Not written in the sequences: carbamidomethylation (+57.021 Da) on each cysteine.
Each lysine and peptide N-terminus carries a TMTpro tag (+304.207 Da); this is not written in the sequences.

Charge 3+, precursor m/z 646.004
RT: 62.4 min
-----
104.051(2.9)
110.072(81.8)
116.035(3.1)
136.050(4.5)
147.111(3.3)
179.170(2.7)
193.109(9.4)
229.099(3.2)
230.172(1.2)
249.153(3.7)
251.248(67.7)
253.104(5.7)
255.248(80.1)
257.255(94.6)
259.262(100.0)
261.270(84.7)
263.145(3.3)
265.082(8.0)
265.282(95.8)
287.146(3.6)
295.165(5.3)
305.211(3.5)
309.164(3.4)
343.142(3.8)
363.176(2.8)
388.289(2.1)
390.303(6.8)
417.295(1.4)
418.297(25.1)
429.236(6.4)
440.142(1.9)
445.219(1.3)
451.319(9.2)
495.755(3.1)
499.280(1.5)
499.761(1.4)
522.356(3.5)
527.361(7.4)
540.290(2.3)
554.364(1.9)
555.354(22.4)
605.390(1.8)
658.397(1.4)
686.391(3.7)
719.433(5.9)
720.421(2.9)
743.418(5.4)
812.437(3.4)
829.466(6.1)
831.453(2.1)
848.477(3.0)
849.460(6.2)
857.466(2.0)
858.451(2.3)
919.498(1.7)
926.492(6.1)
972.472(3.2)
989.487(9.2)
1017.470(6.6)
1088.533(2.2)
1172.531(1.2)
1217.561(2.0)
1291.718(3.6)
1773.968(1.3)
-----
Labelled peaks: y(1) +K at 451.319, y(2) +A at 522.356, y(3) +T(-18.01) at 605.390, y(4) +N at 719.433, y(5) +E at 848.477, b(1) +I at 418.297, b(2) +H at 555.354, b(3) +M at 686.391, b(4) +G at 743.418, b(5) +N at 857.466, b(5)²⁺ at 429.236, b(7) +CA at 1088.533, b(8) +E at 1217.561, y(5)-NH3 at 831.453, a(1) at 390.303, a(2) at 527.361, a(3) at 658.397, a(5) at 829.466, immonium M at 104.051, immonium H at 110.072, cleaved tag at 305.211
Match: IHMGNCAENT(-18.01)AK
Probability correct: 70%
Precursor neutral mass: 1934.990 Da

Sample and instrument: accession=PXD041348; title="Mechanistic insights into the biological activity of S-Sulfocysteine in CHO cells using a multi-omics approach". Species: Cricetulus griseus. Recorded for this sample: run type: fraction series; strain: CHO-K1 GS; material: cells; extract: tryptic peptides, high pH reversed-phase fraction; fraction: fraction 3. The proteins underwent trypsin digestion. Spectra were acquired on timsTOF Pro.